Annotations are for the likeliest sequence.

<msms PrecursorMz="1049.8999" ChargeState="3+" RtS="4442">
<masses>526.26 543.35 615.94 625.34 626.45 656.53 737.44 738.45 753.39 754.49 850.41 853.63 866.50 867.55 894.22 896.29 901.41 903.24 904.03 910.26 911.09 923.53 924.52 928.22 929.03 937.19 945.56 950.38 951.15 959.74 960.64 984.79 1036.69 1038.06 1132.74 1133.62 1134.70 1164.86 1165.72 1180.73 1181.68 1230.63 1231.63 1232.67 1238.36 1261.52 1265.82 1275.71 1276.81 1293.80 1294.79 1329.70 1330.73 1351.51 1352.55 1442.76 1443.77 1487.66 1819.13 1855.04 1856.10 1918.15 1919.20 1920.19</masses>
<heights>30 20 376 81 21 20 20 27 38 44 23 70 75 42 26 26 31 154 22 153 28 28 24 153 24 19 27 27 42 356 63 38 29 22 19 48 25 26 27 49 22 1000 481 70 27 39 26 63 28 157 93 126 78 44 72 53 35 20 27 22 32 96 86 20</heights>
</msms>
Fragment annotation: y6 (737.44), y7 +L (850.41), y9 +AD (1036.69), y10 +P (1133.62), y11 +P (1230.63), y11++ (615.94), y12 +V (1329.70), y17 (1855.04), y17++ (928.22), y18++ +I (984.79), b11 (1180.73), b12 +I (1293.80), b16++ (853.63), b17 +I (1819.13), b17++ (910.26), b18 +V (1918.15), b18++ (959.74), b12-H2O (1275.71), a12 (1265.82), y10 13C (1134.70), b11 13C (1181.68), y11 13C (1231.63), b12 13C (1294.79), y12 13C (1330.73), b18 13C (1919.20)
Matches:
- ELGKPISVQEVIPSDIIVPPADLSFQEAR 90%
Formula: C142H231N35O45
Calculated mass: 3146.6863 Da
Precursor error: -2.7 ppm
Explained intensity: 71%
Observed mass: 3146.678 Da
Order not fixed by the main ion series: E1-V11, P13-I16, A21-D22, S24-R29

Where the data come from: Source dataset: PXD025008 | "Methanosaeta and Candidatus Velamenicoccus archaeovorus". Conditions of this sample: run type: fraction series; organism: Methanosaeta and Candidatus Velamenicoccus archaeovorus (enrichment culture); material: cells; medium: methanogenic medium with limonene as carbon source; fraction: gel slice 10. Peptides were generated by digestion with trypsin. Recorded with CID fragmentation (instrument: LTQ Orbitrap Velos). Fragment masses are of low resolution, good to about 0.5 m/z.